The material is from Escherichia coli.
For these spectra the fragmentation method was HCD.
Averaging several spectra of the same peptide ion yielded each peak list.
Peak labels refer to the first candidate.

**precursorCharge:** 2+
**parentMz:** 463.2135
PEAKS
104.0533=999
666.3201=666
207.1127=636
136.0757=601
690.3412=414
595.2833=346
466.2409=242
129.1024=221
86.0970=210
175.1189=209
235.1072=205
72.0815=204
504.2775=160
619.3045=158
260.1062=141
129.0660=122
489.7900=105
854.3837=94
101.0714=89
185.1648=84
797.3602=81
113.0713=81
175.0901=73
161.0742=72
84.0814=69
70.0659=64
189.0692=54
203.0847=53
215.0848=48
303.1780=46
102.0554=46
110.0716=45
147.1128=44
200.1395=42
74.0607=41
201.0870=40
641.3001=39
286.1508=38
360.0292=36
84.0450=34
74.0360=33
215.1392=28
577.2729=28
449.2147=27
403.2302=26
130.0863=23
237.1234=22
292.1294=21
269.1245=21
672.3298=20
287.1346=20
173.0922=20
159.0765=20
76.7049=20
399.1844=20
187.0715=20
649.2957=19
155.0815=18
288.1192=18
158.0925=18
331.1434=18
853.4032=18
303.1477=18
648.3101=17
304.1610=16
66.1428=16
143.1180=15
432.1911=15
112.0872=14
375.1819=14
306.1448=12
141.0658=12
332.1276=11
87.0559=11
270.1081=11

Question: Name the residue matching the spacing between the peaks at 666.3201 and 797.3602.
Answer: Difference 131.0401, in line with methionine (M) (residue mass 131.0405).

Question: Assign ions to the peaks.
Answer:
104.0533	Imm-M
666.3201	y5
136.0757	Imm-Y
595.2833	y4
466.2409	y3
175.1189	y1
260.1062	b3
129.0660	b2
854.3837	y7
101.0714	a2
797.3602	y6
175.0901	internal-MA-CO
161.0742	internal-GM-CO
189.0692	internal-GM
203.0847	internal-MA
303.1780	y2
102.0554	Imm-E
201.0870	internal-AE
286.1508	y2-NH3
84.0450	Imm-E-H2O
577.2729	y4-H2O
449.2147	y3-NH3
292.1294	internal-YQ
173.0922	internal-AE-CO
399.1844	y6²⁺
649.2957	y5-NH3
158.0925	y1-NH3
331.1434	b4
303.1477	a4
648.3101	y5-H2O
112.0872	Imm-R-NH3
332.1276	internal-MAE

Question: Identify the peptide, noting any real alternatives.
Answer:
  AGMAEYQR (99%)

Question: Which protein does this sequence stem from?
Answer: Protein YebF (yebF, P33219), residues 110 to 117.

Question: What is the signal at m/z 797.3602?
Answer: The ion y6 accounts for m/z 797.3602: the last 6 residues (MAEYQR), charge 1+.

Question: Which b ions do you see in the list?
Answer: b2, b3 and b4.

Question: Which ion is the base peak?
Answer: m/z 104.0533 is assigned as Imm-M, that is, the immonium ion of methionine.